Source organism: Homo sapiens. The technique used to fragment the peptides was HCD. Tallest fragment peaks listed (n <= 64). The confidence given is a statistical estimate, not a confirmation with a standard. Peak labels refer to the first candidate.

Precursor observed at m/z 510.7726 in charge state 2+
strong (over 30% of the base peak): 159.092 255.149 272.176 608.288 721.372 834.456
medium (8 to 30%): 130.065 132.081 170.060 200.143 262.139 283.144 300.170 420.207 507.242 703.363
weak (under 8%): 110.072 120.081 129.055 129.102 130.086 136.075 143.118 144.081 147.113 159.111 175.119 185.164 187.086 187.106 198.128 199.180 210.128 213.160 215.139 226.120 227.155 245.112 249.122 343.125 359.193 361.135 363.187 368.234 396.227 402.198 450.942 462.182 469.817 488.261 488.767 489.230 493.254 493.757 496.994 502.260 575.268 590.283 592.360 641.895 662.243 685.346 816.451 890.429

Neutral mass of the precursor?
The value is 1019.531 Da, the product of (m/z − 1.00728) and 2.

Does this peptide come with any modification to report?
No, none.

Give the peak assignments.
  147.113 y1
  262.139 y2
  363.187 y3
  420.207 y4
  507.242 y5
  608.288 y6
  721.372 y7
  834.456 y8
  300.170 b2
  129.102 y1-H2O
  130.086 y1-NH3
  245.112 y2-NH3
  402.198 y4-H2O
  489.230 y5-H2O
  590.283 y6-H2O
  703.363 y7-H2O
  816.451 y8-H2O
  272.176 a2
  502.260 precursor-NH3^2
  215.139 int. LT
  359.193 int. LTSG
  361.135 int. SGTD
  159.092 Imm-W

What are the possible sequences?
WLLTSGTDK [99%]

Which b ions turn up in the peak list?
b2.